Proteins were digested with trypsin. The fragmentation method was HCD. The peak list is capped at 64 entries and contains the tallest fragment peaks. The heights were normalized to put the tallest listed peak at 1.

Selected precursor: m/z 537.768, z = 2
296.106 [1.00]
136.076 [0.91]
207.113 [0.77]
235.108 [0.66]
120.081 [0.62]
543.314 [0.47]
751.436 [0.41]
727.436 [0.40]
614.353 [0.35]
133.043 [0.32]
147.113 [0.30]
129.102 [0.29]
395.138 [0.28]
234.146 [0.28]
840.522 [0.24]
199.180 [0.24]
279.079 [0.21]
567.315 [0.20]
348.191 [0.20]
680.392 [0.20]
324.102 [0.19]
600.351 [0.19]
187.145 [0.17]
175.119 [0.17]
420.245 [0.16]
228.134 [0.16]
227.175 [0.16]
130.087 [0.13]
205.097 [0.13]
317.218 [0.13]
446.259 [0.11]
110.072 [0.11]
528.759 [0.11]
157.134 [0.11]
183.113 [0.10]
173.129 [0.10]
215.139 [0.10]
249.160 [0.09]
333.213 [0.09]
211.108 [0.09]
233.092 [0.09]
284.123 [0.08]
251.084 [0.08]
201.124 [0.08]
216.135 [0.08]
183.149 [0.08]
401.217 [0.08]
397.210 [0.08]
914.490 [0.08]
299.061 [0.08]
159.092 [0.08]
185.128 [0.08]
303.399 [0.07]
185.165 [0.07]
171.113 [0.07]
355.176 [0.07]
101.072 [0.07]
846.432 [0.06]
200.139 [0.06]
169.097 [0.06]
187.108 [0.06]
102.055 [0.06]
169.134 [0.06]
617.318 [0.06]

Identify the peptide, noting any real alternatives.
- C[Carbamidomethyl]YALFSVSK - confident

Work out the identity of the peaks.
147.113 -> y1 | 234.146 -> y2 | 333.213 -> y3 | 420.245 -> y4 | 567.315 -> y5 | 680.392 -> y6 | 751.436 -> y7 | 914.490 -> y8 | 324.102 -> b2 | 395.138 -> b3 | 129.102 -> y1-H2O | 130.087 -> y1-NH3 | 216.135 -> y2-H2O | 133.043 -> a1 | 296.106 -> a2 | 528.759 -> prec-H2O++ | 157.134 -> internal-AL-CO | 169.097 -> internal-SV-H2O | 185.128 -> internal-AL | 187.108 -> internal-SV | 207.113 -> internal-YA-CO | 235.108 -> internal-YA | 348.191 -> internal-YAL | 120.081 -> imm. F | 136.076 -> imm. Y

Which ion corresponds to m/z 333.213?
m/z 333.213 is y3: the last 3 residues (VSK), charge 1+.